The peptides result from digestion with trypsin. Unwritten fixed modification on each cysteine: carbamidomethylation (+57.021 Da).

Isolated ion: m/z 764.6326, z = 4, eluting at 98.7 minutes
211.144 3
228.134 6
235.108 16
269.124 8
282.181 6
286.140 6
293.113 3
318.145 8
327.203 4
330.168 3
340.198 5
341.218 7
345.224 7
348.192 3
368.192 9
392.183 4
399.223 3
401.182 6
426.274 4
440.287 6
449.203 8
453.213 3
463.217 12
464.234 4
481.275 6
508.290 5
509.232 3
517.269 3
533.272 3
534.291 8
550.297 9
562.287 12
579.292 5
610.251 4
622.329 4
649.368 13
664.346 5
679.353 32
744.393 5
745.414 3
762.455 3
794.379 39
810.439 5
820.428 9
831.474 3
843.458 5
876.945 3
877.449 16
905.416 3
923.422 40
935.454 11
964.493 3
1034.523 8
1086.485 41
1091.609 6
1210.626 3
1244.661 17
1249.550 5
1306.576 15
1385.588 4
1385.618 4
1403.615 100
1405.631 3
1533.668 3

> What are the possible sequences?
AYIDVPLAPGNVLSIEPGYYEDGNYGIR (99%)

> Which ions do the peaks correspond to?
internal PL: 211.144
b2: 235.108
internal PGN: 269.124
internal PLA: 282.181
internal YE: 293.113
internal PGY: 318.145
internal NVL: 327.203
internal SIE: 330.168
y3: 345.224
b3: 348.192
internal PGNV: 368.192
internal YID: 392.183
y8-H2O++: 453.213
b4: 463.217
internal PGNVL: 481.275
y4: 508.290
a5: 534.291
internal PLAPGN: 550.297
b5: 562.287
internal PGYYE: 610.251
y5: 622.329
y6: 679.353
y7: 794.379
b8: 843.458
y8-H2O: 905.416
y8: 923.422
y9: 1086.485
y10: 1249.550
y11: 1306.576
y12-H2O: 1385.618
y12: 1403.615

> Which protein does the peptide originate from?
Probable Xaa-Pro aminopeptidase P (SMACR_08089, A0A8S8ZKU6), residues 576 to 603.